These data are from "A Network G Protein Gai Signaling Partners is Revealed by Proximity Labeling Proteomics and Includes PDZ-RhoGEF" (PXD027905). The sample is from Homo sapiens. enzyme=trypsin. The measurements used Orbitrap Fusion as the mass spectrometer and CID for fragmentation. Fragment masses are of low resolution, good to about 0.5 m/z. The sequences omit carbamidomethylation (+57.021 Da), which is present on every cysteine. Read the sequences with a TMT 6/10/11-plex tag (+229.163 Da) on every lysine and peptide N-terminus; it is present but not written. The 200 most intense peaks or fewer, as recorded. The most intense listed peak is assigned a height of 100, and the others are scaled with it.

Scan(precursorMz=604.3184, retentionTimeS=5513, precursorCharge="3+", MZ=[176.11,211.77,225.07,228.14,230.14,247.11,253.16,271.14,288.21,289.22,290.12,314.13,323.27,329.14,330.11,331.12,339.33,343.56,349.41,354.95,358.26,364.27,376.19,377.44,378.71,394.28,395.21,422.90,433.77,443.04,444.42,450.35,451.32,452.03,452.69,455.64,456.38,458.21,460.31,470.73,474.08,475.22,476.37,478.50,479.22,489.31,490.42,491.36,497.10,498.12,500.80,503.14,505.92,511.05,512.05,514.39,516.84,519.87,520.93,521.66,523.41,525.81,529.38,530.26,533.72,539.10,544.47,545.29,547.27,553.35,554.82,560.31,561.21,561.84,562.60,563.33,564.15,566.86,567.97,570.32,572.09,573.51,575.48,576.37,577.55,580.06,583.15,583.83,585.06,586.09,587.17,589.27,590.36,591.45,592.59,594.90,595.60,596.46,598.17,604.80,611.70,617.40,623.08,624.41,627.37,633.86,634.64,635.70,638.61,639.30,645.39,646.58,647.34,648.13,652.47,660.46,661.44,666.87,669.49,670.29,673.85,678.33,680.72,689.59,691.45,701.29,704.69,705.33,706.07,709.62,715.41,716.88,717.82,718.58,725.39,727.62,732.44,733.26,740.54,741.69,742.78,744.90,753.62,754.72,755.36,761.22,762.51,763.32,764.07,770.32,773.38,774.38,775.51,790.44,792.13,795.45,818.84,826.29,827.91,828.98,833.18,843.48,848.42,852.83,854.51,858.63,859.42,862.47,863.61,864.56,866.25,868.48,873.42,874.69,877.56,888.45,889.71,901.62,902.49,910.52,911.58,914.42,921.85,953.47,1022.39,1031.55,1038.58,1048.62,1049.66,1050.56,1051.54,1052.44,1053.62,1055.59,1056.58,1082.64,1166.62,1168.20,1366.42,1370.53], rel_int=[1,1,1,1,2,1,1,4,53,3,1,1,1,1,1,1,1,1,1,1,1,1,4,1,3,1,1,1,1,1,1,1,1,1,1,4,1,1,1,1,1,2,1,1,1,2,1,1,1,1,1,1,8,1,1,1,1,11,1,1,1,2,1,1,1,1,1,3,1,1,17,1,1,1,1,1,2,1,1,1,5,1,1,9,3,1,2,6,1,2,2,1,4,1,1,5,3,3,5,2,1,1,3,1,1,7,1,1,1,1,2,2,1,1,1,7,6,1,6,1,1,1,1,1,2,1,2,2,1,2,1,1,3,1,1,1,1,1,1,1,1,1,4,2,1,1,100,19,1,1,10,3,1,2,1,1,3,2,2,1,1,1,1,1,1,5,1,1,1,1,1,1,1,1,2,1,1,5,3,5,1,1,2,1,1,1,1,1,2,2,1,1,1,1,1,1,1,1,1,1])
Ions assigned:
* 288.21 = y2
* 545.29 = y5
* 910.52 = y8
* 583.83 = y10++
* 645.39 = b3
* 901.62 = b5
* 576.37 = b7++
* 633.86 = b8++
* 669.49 = b9++
* 762.51 = b11++
* 818.84 = b12++
* 271.14 = y2-NH3
* 519.87 = y9++ or b6++
* 773.38 = y7 or b4
* 902.49 = b5 13C
* 911.58 = y8 13C
Sequence: QWTQQHLDAADLR (firm, 99%)
Formula: C76[13C]4H124N23[15N]O24 | Mass error: +0.5 ppm | Intensity explained: 45% | Bond coverage: 7 of 12 | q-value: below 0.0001 | Organism: Homo sapiens | Observed mass: 1809.933 Da